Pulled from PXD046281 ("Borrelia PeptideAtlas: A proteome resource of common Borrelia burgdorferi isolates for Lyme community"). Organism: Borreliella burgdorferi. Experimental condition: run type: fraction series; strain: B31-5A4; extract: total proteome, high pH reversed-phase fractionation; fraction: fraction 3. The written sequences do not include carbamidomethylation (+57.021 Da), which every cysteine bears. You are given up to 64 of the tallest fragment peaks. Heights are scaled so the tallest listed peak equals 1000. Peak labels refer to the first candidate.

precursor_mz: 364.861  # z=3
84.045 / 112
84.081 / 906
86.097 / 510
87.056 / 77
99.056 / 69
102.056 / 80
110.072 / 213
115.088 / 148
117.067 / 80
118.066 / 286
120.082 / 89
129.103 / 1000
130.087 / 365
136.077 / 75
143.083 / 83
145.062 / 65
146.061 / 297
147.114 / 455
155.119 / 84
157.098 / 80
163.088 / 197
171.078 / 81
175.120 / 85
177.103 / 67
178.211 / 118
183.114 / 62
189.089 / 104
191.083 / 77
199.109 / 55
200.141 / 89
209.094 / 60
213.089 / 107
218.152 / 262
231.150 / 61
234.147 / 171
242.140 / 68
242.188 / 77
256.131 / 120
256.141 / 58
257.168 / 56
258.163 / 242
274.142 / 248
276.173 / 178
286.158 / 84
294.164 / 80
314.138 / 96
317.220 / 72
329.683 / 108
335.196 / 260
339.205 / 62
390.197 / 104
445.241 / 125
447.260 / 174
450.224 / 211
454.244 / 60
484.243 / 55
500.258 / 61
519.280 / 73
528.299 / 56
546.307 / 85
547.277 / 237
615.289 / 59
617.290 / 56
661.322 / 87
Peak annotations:
  129.103 y1-H2O
  84.081 Imm-K-NH3
  147.114 y1
  130.087 y1-NH3
  335.196 y3
  274.142 b5^2+
  547.277 b5
  234.147 y2
  120.082 Imm-F
  661.322 b6
  546.307 y5
  87.056 Imm-N
  528.299 y5-H2O
Proposed peptide: (ac)-KTAGFNPTSK, 0.99
Formula: C48H77N13O16; Bond coverage: 5 of 9; Order not shown by the fragments: K1-F5